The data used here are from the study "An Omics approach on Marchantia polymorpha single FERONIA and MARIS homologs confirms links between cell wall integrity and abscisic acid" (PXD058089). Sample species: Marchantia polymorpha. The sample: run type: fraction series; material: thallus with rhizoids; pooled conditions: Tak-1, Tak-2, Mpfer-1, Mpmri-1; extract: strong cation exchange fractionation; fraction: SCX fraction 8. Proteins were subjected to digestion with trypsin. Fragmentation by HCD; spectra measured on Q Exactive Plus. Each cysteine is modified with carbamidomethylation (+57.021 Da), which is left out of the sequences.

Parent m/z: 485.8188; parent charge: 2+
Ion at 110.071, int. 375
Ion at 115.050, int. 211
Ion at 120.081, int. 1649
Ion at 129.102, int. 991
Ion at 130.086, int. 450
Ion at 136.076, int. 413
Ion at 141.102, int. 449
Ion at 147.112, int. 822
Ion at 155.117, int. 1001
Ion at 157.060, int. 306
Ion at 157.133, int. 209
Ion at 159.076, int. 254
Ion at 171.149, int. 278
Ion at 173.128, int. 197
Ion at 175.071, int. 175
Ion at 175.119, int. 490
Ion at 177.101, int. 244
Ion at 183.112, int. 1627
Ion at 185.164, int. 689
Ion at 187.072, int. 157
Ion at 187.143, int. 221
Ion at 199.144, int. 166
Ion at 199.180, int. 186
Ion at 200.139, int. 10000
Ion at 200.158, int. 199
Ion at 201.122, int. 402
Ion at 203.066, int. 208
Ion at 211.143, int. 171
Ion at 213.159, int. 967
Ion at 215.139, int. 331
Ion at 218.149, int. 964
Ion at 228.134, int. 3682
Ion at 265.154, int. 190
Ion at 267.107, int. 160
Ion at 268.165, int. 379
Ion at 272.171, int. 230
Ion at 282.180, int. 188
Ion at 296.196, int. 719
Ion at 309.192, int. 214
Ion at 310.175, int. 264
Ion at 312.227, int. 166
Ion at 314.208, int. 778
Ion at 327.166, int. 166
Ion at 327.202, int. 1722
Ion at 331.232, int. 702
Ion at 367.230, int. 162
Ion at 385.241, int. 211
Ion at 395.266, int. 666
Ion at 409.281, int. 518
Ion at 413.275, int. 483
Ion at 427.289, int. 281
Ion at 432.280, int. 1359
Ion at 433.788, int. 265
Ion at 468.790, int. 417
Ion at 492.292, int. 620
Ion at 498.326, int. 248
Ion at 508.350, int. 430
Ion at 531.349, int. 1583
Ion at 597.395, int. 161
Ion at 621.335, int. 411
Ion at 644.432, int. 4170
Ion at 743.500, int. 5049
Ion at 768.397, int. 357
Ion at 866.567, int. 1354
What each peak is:
ion	m/z
y1-H2O	129.102
y1-NH3	130.086
y1	147.112
LV-CO internal	185.164
TI-CO internal	187.143
a2	200.139
y2-NH3	201.122
LV internal	213.159
TI internal	215.139
y2	218.149
b2	228.134
b3-H2O	309.192
b3-NH3	310.175
VLV internal	312.227
y3-NH3	314.208
b3	327.202
y3	331.232
VTIA internal	385.241
VLVT internal	413.275
LVTI internal	427.289
y4	432.280
y5	531.349
y6	644.432
y7	743.500
Rank 1: NLVLVTIAK [0.99]
Elemental formula: C45H83N11O12; Calculated mass: 969.6223 Da; Precursor error: +0.8 ppm; Share of listed intensity explained: 69%; Backbone bonds with an ion: 7 of 8; Precursor neutral mass: 969.623 Da; Order not fixed by the main ion series: N1-L2